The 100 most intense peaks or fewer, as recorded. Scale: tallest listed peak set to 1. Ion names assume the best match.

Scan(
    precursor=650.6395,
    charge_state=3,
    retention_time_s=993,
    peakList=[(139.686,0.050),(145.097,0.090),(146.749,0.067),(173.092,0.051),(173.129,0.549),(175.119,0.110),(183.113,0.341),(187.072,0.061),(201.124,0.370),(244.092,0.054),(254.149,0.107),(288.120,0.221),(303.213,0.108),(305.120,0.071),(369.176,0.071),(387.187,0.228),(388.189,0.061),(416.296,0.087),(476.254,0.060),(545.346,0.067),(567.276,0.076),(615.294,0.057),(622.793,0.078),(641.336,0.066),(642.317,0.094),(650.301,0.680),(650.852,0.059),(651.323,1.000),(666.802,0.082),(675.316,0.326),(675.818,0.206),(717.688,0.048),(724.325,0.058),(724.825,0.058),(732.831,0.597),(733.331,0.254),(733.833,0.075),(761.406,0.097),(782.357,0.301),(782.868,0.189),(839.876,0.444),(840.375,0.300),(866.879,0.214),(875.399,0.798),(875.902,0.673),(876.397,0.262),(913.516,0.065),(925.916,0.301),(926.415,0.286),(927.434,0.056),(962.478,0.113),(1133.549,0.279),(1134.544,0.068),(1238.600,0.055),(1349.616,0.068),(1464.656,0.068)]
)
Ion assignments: y1 +R 175.119, y2 +K 303.213, y3 +I 416.296, y4 +E 545.346, y6 +SE 761.406, y8 +SN 962.478, y10 +GN 1133.549, y10++ 567.276, y12 +SE 1349.616, y12++ 675.316, y13 +D 1464.656, y13++ 732.831, y14++ +V 782.357, y15++ +D 839.876, y16++ +A 875.399, y17++ +T 925.916, b2 +VT 201.124, b4 +AD 387.187, y11-H2O++ 622.793, y12-NH3++ 666.802, y13-NH3++ 724.325, y16-NH3++ 866.879, b2-H2O 183.113, b3-H2O 254.149, b4-H2O 369.176, a2 173.129, int(TA-CO) 145.097, int(TA) 173.092, int(AD) 187.072, int(TAD) 288.120, b4 iso1 388.189, y12++ iso1 675.818, y13-NH3++ iso1 724.825, y13++ iso1 733.331, y13++ iso2 733.833, y15++ iso1 840.375, y16++ iso1 875.902, y16++ iso2 876.397, y17++ iso1 926.415, y10 iso1 1134.544
Candidate sequences:
1. VTADVDSEGNSNSEEIKR - 0.99
Molecular formula: C77H128N24O35
Theoretical neutral mass: 1948.8974 Da
Share of listed intensity explained: 76%
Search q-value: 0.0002
Protein's organism: Psylliodes chrysocephalus
Measured neutral mass: 1948.897 Da
Order not fixed by the main ion series: S7-E8, G9-N10, S11-N12, S13-E14

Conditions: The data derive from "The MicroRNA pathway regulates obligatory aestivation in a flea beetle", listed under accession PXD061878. Sampled organism(s): Psylliodes chrysocephalus. Sample conditions: material: whole body, adult females (pool of 4). The proteins underwent trypsin digestion. Note that the data were acquired on Q Exactive with HCD fragmentation.